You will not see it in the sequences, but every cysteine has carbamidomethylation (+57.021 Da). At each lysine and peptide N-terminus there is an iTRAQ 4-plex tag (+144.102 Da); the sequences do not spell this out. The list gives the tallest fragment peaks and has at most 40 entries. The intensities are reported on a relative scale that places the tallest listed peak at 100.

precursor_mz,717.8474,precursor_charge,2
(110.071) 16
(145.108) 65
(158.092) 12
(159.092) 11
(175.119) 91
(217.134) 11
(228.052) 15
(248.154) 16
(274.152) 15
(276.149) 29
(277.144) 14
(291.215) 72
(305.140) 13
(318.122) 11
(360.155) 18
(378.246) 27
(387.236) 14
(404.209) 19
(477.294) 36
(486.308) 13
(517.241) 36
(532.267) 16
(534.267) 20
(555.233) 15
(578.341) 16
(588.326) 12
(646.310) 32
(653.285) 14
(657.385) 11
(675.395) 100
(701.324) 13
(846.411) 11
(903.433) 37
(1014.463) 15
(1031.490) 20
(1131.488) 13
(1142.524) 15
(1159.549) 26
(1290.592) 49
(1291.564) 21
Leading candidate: MQQGGAPSPFDR, almost certain, 99%
Formula: C58[13C]3H95N18[15N]O19S
Precursor error: -2.8 ppm
Bonds covered: 7 of 11
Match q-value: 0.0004
Organism: Mus musculus
Precursor neutral mass: 1433.680 Da
Residues the ladder does not order: A6-S8, P9-D11
Fragment assignments: y1 (175.119) | tag ion (145.108) | y9 (903.433) | y4-NH3 (517.241) | b5 (646.310) | b1 (276.149) | y11 (1159.549) | y4 (534.267) | y10 (1031.490) | b2 (404.209) | PFD internal (360.155) | a1 (248.154) | b3 (532.267) | y11-NH3 (1142.524) | y10-NH3 (1014.463) | y6-NH3 (701.324) | y1-NH3 (158.092) | y8 (846.411)

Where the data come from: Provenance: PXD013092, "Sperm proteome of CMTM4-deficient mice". The biological material was derived from Mus musculus. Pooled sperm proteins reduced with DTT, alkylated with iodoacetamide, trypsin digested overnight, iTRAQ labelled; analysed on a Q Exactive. Experimental condition: material: sperm; itraq mix: Cmtm4 knockout and wild type. Protease for the digest: trypsin. MS/MS acquired on Q Exactive.